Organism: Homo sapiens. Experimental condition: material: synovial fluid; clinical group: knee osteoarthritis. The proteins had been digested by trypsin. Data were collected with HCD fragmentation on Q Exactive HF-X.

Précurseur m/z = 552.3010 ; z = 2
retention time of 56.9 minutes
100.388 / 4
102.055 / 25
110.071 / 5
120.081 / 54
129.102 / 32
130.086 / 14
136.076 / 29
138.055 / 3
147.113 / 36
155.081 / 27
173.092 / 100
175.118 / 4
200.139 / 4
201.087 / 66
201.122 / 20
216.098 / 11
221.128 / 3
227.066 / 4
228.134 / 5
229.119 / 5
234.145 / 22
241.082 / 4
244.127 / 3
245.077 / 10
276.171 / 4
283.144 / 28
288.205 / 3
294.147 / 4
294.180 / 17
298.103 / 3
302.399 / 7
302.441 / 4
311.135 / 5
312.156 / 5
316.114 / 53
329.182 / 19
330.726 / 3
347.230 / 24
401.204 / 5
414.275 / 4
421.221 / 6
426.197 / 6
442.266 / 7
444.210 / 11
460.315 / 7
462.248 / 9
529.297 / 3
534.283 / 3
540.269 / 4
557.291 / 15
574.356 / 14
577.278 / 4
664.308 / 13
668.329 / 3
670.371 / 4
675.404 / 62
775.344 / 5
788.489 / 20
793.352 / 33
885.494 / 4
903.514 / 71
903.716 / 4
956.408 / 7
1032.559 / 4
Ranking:
* AEDITNILSK 99%
Formula: C47H82N12O18
Calculated monoisotopic mass: 1102.5870 Da
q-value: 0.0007
From protein: Vitamin D-binding protein (GC, P02774)
Location: 255-264
Organism: Homo sapiens
Observed mass: 1102.587 Da
Residues the ladder does not order: none
Peak assignments: 102.055 -> imm E, 129.102 -> y1-H2O, 130.086 -> y1-NH3, 147.113 -> y1, 173.092 -> a2, 200.139 -> NI-CO internal, 201.087 -> b2, 201.122 -> LS internal, 216.098 -> TN internal, 227.066 -> ED-H2O internal, 228.134 -> NI internal, 229.119 -> DI internal, 234.145 -> y2, 245.077 -> ED internal, 298.103 -> b3-H2O, 316.114 -> b3, 329.182 -> ITN internal, 347.230 -> y3, 442.266 -> ITNI internal, 444.210 -> DITN internal, 460.315 -> y4, 574.356 -> y5, 675.404 -> y6, 788.489 -> y7, 903.514 -> y8, 1032.559 -> y9